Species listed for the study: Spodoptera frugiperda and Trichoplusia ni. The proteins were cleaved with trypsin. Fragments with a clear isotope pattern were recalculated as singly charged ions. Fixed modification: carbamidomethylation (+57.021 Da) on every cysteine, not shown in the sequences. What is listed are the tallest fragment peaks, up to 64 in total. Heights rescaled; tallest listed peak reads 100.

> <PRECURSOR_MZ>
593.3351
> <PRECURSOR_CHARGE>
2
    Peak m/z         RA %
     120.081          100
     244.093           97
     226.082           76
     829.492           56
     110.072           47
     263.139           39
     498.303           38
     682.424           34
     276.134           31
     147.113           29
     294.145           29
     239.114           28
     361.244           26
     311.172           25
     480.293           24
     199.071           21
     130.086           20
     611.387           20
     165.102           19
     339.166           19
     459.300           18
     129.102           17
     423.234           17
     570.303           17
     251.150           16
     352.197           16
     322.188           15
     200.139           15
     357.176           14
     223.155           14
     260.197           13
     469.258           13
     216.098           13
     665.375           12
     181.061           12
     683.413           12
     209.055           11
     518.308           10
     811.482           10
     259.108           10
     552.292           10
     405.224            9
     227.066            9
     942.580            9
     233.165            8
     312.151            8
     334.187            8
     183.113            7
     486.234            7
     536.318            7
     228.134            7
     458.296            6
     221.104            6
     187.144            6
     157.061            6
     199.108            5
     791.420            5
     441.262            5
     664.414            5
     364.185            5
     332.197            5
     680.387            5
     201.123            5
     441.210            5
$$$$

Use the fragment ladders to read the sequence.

The precursor, m/z 593.3351 with charge state 2+, has neutral mass 1184.656 Da.

The y series is read from the C-terminus and starts from water plus a proton (19.018):
y1 147.113: +128.095 = K
y2 260.197: +113.084 = L/I
y3 361.244: +101.047 = T
y4 498.303: +137.059 = H
y5 611.387: +113.084 = L/I
y6 682.424: +71.037 = A
y7 829.492: +147.068 = F
y8 942.580: +113.088 = L/I
Intact peptide (MH+) less the final y ion: 243.08 = possibly D + Q, or E + N, or G + W

The b series is read from the N-terminus and starts from a proton (1.007):
b2 244.093: +243.086 = possibly D + Q, or E + N, or G + W
b3 357.176: +113.083 = L/I

Sequence with mass gaps: (243.086 Da)LFALHTLK. Any L could be I.

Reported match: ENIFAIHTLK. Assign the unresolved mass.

243.086 = EN (calculated 243.086)
Calculated mass 1184.655 Da; observed 1184.656 Da.

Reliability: confident
Assigned peaks: 120.081 is Imm-F | 244.093 is b2 | 226.082 is b2-H2O | 829.492 is y7 | 110.072 is Imm-H | 498.303 is y4 | 682.424 is y6 | 147.113 is y1 | 239.114 is internal HT | 361.244 is y3 | 480.293 is y4-H2O | 130.086 is y1-NH3 | 611.387 is y5 | 339.166 is b3-H2O | 129.102 is y1-H2O | 423.234 is internal AIHT | 251.150 is internal IH | 352.197 is internal IHT | 322.188 is internal AIH | 200.139 is internal NI-CO | 357.176 is b3 | 223.155 is internal IH-CO | 260.197 is y2 | 469.258 is internal FAIH | 216.098 is a2 | 811.482 is y7-H2O | 227.066 is b2-NH3 | 942.580 is y8 | 334.187 is internal IHT-H2O | 486.234 is b4-H2O | 228.134 is internal NI | 221.104 is internal HT-H2O | 664.414 is y6-H2O | 332.197 is internal IFA